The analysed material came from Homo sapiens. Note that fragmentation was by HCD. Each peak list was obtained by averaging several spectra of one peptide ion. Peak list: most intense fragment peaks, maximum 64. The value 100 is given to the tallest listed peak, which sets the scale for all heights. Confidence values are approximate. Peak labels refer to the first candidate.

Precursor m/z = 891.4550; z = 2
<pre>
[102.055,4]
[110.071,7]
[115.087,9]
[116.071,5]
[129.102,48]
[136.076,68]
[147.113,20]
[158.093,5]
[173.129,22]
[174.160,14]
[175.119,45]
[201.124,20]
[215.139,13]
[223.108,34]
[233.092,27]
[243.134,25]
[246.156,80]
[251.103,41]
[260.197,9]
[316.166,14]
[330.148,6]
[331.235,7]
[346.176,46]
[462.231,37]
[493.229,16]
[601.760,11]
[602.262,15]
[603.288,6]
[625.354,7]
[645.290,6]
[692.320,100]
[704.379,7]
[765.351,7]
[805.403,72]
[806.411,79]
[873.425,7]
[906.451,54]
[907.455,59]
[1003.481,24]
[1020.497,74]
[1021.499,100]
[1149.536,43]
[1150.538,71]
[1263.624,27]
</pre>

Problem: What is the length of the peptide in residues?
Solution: The peptide has 15 residues.

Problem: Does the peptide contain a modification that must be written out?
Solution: No.

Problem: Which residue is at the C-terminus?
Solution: Arginine (R).

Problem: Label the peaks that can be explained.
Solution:
175.119 y1
246.156 y2
462.231 y4
692.320 y6
805.403 y7
906.451 y8
1020.497 y9
1149.536 y10
158.093 y1-NH3
1003.481 y9-NH3
173.129 SL-CO internal
201.124 SL internal
215.139 TL internal
223.108 YS-CO internal
233.092 YS-H2O internal
243.134 LE internal
251.103 YS internal
493.229 YSLE internal
102.055 imm. E
136.076 imm. Y
907.455 y8 iso1

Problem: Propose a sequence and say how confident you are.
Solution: LRYSLENTLTESEAR
Certainty: high, 99%

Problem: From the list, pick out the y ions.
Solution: y1, y2, y4, y6, y7, y8, y9 and y10.